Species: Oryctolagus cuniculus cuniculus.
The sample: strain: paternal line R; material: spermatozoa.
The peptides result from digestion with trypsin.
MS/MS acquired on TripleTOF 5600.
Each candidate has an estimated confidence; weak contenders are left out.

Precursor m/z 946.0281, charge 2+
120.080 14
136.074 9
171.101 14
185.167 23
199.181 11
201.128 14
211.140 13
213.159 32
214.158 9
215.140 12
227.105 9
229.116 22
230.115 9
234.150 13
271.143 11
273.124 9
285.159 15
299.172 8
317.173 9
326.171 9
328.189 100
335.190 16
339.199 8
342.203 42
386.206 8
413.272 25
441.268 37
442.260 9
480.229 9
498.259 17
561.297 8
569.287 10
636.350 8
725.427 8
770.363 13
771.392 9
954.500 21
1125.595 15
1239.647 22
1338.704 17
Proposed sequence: VLDLIVNGIAINSAYTSK, probable
Modifications: none | Formula: C85H143N21O27 | Mass error: -2.4 ppm | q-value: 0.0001 | From protein: Calcium-transporting ATPase (LOC100353865, G1SR77) | Position in protein: 500-517 | Species: Oryctolagus cuniculus | Stretches of unproven order: V1-L2, I5-I9, A10-I11, N12-S13, T16-K18
Assigned peaks: immonium Y (136.07); a2 (185.17); b2 (213.16); internal LD (229.12); internal AIN (299.17); b3 (328.19); y3 (335.19); internal LDL (342.20); a4 (413.27); b4 (441.27); y4 (498.26); y5 (569.29); y7 (770.36); y9 (954.50)